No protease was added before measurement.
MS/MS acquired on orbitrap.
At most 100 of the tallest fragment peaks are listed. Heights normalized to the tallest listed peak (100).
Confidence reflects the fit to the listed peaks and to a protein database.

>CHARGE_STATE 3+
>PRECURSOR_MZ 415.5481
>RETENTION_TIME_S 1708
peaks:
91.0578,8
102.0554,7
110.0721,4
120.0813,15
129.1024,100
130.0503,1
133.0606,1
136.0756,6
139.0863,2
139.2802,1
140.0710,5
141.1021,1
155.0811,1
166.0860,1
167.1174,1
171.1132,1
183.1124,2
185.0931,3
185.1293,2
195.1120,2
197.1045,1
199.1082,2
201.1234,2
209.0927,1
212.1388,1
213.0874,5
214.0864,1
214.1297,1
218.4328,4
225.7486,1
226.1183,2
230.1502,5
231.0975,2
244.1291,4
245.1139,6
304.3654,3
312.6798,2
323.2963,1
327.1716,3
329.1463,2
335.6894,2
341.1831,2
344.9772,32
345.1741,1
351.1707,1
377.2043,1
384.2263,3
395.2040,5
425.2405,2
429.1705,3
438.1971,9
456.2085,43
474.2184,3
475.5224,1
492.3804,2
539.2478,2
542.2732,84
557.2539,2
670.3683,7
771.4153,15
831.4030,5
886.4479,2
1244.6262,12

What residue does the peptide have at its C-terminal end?
It is phenylalanine (F).

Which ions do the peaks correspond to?
166.0860 is y1 +F, 329.1463 is y2 +Y, 542.2732 is y4 +GR, 670.3683 is y5 +K, 335.6894 is y5++, 771.4153 is y6 +T, 886.4479 is y7 +D, 231.0975 is b2 +ET, 474.2184 is b4 +KD, 327.1716 is y5-NH3++, 377.2043 is y6-H2O++, 213.0874 is b2-H2O, 341.1831 is b3-H2O, 456.2085 is b4-H2O, 557.2539 is b5-H2O, 102.0554 is a1, 1244.6262 is p, 212.1388 is internal TK-H2O, 214.1297 is internal GR, 230.1502 is internal TK, 244.1291 is internal KD, 345.1741 is internal TKD, 120.0813 is F immonium, 136.0756 is Y immonium

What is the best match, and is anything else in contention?
ETKDTKGRYF (0.99)

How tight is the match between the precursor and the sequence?
Theory gives m/z 415.5472; the error is then +2.2 ppm.

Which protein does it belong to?
SKA complex subunit 1 (SKA1, Q96BD8), residues 201 to 210.